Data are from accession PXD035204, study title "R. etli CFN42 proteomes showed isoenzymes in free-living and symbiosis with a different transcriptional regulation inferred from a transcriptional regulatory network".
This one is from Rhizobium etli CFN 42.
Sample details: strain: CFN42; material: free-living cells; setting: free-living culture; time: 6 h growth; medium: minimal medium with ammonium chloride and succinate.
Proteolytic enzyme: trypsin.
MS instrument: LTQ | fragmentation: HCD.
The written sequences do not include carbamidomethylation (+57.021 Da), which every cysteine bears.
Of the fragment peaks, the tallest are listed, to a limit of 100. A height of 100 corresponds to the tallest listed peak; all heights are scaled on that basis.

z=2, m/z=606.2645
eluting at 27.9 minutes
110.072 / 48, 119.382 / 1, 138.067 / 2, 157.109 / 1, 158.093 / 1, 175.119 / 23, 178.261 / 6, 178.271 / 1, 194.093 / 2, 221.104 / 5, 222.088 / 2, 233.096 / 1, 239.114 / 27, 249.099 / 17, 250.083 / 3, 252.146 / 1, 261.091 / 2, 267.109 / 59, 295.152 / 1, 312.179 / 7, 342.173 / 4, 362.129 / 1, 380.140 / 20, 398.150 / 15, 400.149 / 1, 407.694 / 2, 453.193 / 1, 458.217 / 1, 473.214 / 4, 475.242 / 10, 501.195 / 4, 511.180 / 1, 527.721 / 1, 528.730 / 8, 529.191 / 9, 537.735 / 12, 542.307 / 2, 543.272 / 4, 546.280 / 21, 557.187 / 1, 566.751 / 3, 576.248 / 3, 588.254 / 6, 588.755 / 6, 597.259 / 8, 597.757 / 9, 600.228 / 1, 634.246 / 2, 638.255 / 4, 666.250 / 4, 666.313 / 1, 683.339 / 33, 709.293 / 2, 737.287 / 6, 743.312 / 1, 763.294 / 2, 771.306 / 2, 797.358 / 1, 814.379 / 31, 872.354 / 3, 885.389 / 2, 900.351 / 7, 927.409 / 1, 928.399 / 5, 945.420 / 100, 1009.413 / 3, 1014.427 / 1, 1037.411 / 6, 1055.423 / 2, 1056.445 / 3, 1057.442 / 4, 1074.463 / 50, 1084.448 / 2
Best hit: HEMMHAYHR - very high, 99%
Modifications: none
Mass error: +1.7 ppm
Share of listed intensity explained: 90%
Bonds covered: 8 of 8
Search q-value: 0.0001
Protein: Proline iminopeptidase (pipch1, Q2KAB3)
Order not fixed by the main ion series: none
Interpreted peaks:
110.072,imm(H)
157.109,y1-H2O
158.093,y1-NH3
175.119,y1
233.096,internal EM-CO
239.114,a2
249.099,b2-H2O
261.091,internal EM
267.109,b2
295.152,y2-NH3
312.179,y2
342.173,y5++
380.140,b3-H2O
398.150,b3
400.149,internal MMH
407.694,y6++
458.217,y3-NH3
473.214,y7++
475.242,y3
501.195,a4
511.180,b4-H2O
528.730,y8-H2O++
529.191,b4
537.735,y8++
546.280,y4
597.259,p-H2O++
597.757,p-NH3++
638.255,a5
666.250,b5
666.313,y5-NH3
683.339,y5
709.293,a6
737.287,b6
797.358,y6-NH3
814.379,y6
872.354,a7
900.351,b7
928.399,y7-NH3
945.420,y7
1009.413,a8
1037.411,b8
1056.445,y8-H2O
1057.442,y8-NH3
1074.463,y8